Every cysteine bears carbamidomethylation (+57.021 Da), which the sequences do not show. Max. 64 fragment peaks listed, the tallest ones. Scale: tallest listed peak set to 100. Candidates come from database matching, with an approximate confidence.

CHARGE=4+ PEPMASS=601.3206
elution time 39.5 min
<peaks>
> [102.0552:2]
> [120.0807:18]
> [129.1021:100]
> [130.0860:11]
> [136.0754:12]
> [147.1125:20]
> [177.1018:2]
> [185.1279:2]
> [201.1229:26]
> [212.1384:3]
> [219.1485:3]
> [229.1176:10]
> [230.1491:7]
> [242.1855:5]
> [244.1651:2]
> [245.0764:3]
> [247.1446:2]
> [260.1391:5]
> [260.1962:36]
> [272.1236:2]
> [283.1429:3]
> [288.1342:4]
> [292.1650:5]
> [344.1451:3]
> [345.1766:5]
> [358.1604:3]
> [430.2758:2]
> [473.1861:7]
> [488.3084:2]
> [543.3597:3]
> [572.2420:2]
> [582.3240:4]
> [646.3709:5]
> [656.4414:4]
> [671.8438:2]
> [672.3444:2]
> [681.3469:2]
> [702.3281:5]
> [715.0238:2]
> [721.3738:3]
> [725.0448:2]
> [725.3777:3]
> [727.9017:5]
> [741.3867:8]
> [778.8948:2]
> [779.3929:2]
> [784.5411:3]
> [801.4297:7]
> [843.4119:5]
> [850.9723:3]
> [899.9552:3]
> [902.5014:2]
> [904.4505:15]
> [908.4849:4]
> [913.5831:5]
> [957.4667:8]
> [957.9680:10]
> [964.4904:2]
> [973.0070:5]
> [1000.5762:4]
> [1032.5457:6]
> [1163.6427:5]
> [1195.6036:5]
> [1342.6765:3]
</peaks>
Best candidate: TKDIEDVFYKYGAIRDIDLK
Est. probability: 99%
Mods: none
Formula: C110H172N26O34
Theoretical neutral mass: 2401.2529 Da
Precursor mass error: +0.2 ppm
Intensity explained: 63%
Bonds covered: 13 of 19
Protein match: Serine/arginine-rich splicing factor 1 (SRSF1, Q07955)
Location: 29-48
Organism: Homo sapiens
Neutral mass: 2401.253 Da
Peak annotations:
102.0552	imm(E)
120.0807	imm(F)
129.1021	y1-H2O
130.0860	y1-NH3
136.0754	imm(Y)
147.1125	y1
212.1384	b2-H2O
230.1491	b2
242.1855	y2-H2O
260.1962	y2
344.1451	EDV internal
345.1766	b3
358.1604	DIE internal
473.1861	DIED internal
488.3084	y4
582.3240	y10++
646.3709	y11++
702.3281	b6
715.0238	b18+++
725.0448	y18+++
725.3777	y18+++ iso1
727.9017	y12++
801.4297	y13++
850.9723	y14++
908.4849	y15++
964.4904	y16-NH3++
973.0070	y16++
1000.5762	y9
1163.6427	y10

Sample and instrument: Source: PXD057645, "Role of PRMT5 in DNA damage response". Source organism: Homo sapiens. Peptides were produced with trypsin as the protease. Instrument used: Orbitrap Exploris 240. Fragmentation used: HCD.